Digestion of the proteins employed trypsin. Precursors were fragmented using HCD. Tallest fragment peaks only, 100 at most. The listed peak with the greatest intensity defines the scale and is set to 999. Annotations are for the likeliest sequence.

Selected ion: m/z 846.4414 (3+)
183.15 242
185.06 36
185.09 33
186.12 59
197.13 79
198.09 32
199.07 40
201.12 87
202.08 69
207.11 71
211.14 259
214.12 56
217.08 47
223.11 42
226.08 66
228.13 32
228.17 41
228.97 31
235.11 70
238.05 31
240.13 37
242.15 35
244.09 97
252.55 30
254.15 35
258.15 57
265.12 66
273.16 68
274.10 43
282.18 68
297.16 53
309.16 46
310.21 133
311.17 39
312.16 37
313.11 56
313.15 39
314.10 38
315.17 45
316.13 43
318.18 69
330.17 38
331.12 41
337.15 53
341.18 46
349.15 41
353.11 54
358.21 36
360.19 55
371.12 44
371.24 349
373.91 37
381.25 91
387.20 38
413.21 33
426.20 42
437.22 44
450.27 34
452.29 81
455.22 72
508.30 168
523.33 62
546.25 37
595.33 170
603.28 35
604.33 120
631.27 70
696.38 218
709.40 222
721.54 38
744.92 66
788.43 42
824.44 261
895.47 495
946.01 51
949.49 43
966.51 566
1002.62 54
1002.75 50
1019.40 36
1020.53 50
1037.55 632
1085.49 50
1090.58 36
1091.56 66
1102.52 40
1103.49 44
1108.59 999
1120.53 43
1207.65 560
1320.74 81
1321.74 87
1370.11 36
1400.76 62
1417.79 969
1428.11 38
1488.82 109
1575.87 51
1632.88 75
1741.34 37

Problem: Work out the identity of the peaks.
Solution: y3+ (371.24); y3++ (186.12); y4+ (508.30); y5+ (595.33); y6+ (696.38); y7+ (824.44); y8+ (895.47); y9+ (966.51); y10+ (1037.55); y11+ (1108.59); y12+ (1207.65); y12++ (604.33); y13+ (1320.74); y14+ (1417.79); y14++ (709.40); y15+ (1488.82); y15++ (744.92); y16+ (1575.87); y16++ (788.43); y17+ (1632.88); b3+ (318.18); b12+ (1120.53); y9-NH3+ (949.49); y10-NH3+ (1020.53); y11-H2O+ (1090.58); y11-NH3+ (1091.56); y14-NH3+ (1400.76); b6-NH3+ (631.27); b12-H2O+ (1102.52); b12-NH3+ (1103.49); internal PI-CO (183.15); internal PV (197.13); internal ES-H2O (199.07); internal SN (202.08); internal FS-CO (207.11); internal PI (211.14); internal AAA (214.12); internal ES (217.08); internal NE-H2O (226.08); internal GLG (228.13); internal FS (235.11); internal SGL-H2O (240.13); internal VAA (242.15); internal NE (244.09); internal SGL (258.15); internal ESG (274.10); internal API (282.18); internal PIV (310.21); internal SNE-H2O (313.11); internal GSAP (313.15); internal SGLG (315.17); internal SNE (331.12); internal FSN (349.15); internal APIV (381.25); internal PIVAA (452.29); internal PIVAAA (523.33); y13+ iso1 (1321.74)

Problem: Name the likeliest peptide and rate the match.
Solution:
1. GLFSNESGLGSAPIVAAAAQTSHPVR [almost certain]

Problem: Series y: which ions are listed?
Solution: y3, y4, y5, y6, y7, y8, y9, y10, y11, y12, y13, y14, y15, y16 and y17.

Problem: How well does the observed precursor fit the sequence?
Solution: m/z calculated: 846.4417. Resulting error: -0.4 ppm.

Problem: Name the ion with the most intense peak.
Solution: m/z 1108.59, ion y11+, the last 11 residues (AAAAQTSHPVR), charge 1+.